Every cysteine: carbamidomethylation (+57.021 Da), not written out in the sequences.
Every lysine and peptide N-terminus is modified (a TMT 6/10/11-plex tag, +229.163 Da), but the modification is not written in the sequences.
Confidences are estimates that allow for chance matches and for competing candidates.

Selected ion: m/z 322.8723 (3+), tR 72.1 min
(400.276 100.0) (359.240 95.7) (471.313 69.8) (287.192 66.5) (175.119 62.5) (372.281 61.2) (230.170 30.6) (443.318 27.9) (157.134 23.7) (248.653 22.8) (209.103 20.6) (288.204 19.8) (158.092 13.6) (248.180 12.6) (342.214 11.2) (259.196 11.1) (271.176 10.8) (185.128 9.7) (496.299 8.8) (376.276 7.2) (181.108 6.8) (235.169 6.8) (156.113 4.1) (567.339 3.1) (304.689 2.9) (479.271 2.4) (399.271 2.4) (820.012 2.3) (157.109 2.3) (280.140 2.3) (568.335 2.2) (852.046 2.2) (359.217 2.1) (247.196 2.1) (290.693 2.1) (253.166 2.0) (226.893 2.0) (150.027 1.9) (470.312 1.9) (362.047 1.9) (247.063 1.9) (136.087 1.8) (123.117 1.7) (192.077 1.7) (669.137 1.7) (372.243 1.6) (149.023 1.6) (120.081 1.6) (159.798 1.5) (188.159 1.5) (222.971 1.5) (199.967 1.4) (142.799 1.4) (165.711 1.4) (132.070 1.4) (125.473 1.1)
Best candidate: GLAHAIR
Confidence in the match: probable, 85%
Other possibilities: GLAHALR (outside chance, 10%)
The I/L forms fit the peaks equally well.
Formula: C40[13C]4H76N13[15N]O10
Monoisotopic mass: 965.5973 Da
Mass error: -2.3 ppm
Share of listed intensity explained: 89%
Bonds covered: 6 of 6
Observed mass: 965.595 Da
Order not shown by the fragments: none
Fragment annotation for the first candidate: b2 (400.276), y3 (359.240), b3 (471.313), b1 (287.192), y1 (175.119), a2 (372.281), whole tag (230.170), a3 (443.318), internal-LA-CO (157.134), y4(2+) (248.653), internal-AH (209.103), y2 (288.204), y1-NH3 (158.092), y3-NH3 (342.214), a1 (259.196), y2-NH3 (271.176), internal-LA (185.128), y4 (496.299), internal-AH-CO (181.108), y5 (567.339), b4(2+) (304.689), y4-NH3 (479.271), y1-H2O (157.109), internal-AHA (280.140)

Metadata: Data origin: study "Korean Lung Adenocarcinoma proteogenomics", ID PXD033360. The biological source of the sample is Homo sapiens. Recorded for this sample: material: lung tissue; clinical group: never-smoker lung adenocarcinoma without EGFR or ALK alteration; extract: tryptic peptides, high-pH reversed-phase fraction, global proteome; fraction: 5. The protease here was trypsin. Spectra were recorded on Q Exactive using HCD fragmentation.